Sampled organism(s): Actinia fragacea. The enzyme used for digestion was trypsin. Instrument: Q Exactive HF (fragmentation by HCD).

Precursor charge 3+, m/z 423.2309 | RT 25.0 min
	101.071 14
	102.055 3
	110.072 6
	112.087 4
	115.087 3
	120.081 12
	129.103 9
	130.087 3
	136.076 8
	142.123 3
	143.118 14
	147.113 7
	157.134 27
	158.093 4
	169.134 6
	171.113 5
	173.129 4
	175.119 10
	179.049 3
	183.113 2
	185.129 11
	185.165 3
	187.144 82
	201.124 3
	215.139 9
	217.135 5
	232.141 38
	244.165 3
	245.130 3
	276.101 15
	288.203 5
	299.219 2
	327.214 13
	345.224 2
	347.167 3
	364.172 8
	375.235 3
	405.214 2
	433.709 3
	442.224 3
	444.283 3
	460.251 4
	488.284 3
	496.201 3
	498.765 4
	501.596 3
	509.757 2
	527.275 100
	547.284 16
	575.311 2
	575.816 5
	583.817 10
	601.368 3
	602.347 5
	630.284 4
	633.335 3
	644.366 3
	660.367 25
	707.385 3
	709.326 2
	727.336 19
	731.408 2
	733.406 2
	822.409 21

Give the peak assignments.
{"y1": 175.119, "y2": 232.141, "y3": 347.167, "y6": 630.284, "y7": 727.336, "y7^2+": 364.172, "y8^2+": 442.224, "y9^2+": 498.765, "y10^2+": 527.275, "y11^2+": 583.817, "b2": 215.139, "b11^2+": 547.284, "y1-NH3": 158.093, "y7-H2O": 709.326, "y8-NH3^2+": 433.709, "a2": 187.144, "a3": 244.165, "internal LG-CO": 143.118, "internal LG": 171.113, "internal GIR": 327.214, "internal PPGEN(+0.98)": 496.201, "imm E": 102.055, "imm R-NH3": 112.087}

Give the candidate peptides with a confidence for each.
TLGIRPPGEN(+0.98)GR
Probability correct: 0.99

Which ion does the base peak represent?
m/z 527.275 represents y10^2+, namely the last 10 residues (GIRPPGENGR), charge 2+.

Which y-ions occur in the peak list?
y1, y2, y3, y6, y7, y8, y9, y10 and y11.

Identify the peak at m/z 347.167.
The identity of the m/z 347.167 peak is y3: the last 3 residues (NGR), charge 1+.

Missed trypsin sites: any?
Zero.